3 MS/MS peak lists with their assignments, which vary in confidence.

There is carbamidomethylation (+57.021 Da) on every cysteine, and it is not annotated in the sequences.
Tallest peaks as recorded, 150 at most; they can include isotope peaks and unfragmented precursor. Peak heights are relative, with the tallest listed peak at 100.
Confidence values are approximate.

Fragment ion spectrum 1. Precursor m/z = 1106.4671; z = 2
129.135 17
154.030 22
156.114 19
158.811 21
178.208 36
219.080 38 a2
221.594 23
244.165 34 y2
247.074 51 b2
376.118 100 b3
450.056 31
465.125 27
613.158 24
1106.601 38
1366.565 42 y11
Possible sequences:
1) DMELDELSSYYENSYEPK | about even, 60%

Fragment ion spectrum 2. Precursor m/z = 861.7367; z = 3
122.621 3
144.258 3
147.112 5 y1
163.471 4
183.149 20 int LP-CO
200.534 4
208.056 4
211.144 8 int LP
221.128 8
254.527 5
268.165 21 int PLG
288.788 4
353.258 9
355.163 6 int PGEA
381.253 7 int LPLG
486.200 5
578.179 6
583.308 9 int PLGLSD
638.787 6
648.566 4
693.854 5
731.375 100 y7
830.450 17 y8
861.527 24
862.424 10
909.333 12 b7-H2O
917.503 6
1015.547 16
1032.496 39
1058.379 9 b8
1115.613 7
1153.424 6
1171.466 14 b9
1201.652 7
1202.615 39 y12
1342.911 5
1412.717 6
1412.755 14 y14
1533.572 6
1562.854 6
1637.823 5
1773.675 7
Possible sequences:
1) VYCECQSMLPLGLSDVPGEAMVK | highly likely, 90%
Error: -0.2 ppm

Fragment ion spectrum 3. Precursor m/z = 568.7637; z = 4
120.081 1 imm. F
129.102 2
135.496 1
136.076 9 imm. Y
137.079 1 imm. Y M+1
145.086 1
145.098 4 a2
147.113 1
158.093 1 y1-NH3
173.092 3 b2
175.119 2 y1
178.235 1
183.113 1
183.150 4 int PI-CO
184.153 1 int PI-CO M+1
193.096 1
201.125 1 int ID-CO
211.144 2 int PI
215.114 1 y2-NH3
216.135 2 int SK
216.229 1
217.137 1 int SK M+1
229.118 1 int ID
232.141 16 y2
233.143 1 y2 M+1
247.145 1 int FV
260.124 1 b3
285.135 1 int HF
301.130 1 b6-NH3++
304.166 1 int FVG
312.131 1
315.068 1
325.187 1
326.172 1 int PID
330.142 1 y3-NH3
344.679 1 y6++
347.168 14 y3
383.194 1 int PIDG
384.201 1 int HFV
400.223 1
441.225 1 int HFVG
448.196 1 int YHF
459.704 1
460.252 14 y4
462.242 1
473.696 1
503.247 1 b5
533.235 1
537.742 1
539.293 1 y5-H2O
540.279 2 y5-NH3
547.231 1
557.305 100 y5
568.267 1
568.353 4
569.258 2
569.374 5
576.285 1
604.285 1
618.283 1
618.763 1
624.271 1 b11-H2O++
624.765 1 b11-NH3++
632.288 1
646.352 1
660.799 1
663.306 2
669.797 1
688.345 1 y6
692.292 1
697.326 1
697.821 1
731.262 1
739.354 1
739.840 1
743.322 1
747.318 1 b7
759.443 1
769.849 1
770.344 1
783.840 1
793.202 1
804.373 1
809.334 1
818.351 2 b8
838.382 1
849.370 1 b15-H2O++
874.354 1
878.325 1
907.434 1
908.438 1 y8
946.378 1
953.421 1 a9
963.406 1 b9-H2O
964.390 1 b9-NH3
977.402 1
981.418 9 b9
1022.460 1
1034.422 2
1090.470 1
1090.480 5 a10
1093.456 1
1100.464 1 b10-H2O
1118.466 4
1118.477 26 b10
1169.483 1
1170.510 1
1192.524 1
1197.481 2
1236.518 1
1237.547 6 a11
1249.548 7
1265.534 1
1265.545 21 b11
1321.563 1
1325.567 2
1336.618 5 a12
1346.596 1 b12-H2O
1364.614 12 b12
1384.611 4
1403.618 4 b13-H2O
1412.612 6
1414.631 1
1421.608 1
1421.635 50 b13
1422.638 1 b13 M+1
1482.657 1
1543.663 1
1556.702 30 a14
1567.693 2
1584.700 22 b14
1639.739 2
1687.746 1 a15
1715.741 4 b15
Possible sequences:
1) TASKDDEAYHFVGYMPIDGR | almost certain, 99%
Error: -0.4 ppm

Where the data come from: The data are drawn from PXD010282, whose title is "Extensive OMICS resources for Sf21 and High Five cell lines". Species listed for the study: Spodoptera frugiperda and Trichoplusia ni. Protease for the digest: trypsin. The peak lists were processed by MaxQuant, which moves fragments of known charge to their 1+ m/z.